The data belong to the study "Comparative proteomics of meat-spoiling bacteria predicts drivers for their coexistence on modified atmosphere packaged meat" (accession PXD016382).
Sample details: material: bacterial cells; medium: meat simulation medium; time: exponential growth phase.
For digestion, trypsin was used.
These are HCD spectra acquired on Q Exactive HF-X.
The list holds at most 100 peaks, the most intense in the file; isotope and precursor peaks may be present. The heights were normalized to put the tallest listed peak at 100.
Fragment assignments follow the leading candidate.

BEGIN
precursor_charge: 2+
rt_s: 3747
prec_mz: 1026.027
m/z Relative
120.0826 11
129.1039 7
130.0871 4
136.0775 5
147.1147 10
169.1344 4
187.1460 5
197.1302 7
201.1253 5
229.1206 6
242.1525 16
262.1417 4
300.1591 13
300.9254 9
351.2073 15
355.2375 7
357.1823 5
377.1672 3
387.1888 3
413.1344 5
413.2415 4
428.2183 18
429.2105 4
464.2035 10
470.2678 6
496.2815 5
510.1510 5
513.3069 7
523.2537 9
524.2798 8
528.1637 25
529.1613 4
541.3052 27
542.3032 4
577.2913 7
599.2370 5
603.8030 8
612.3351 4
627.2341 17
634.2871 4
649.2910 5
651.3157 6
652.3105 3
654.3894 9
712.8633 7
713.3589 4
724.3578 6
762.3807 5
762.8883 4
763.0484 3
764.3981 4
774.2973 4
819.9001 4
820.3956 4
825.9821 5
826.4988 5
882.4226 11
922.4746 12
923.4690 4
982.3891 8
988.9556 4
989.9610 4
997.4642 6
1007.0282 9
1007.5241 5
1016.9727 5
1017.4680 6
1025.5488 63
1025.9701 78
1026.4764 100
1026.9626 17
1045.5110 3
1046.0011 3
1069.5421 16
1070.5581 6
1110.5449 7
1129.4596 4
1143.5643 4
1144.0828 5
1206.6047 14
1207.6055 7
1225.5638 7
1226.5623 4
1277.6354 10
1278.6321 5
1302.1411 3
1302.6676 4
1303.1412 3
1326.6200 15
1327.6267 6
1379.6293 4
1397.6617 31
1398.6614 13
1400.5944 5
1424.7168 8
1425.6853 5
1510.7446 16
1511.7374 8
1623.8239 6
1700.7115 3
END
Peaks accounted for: y13 = 1397.6617 | b5 = 541.3052 | b4 = 428.2183 | y14 = 1510.7446 | y12 = 1326.6200 | b3 = 300.1591 | y13 M+1 = 1398.6614 | y8 = 882.4226 | imm. F = 120.0826 | y1 = 147.1147 | y4 = 464.2035 | b6 = 654.3894 | b5-NH3 = 524.2798 | y14 M+1 = 1511.7374 | y1-H2O = 129.1039 | int(IQL) = 355.2375 | y5 = 577.2913 | y10 = 1110.5449 | y11 = 1225.5638 | a5 = 513.3069 | y9 = 997.4642 | int(DIQL) = 470.2678 | y6 = 724.3578 | y12 M+1 = 1327.6267 | y15 = 1623.8239 | int(DIQ) = 357.1823 | y1-NH3 = 130.0871 | y11 M+1 = 1226.5623 | y13-H2O = 1379.6293 | y2 = 262.1417 | y3 = 377.1672 | int(LDGT) = 387.1888
Putative IDs:
1. ADIQLIATDLDGTFLSDDK [firm, 99%]
Elemental formula: C89H143N21O34 | Theoretical neutral mass: 2050.0106 Da | Explained intensity: 31% | Protein's organism: Leuconostoc gelidum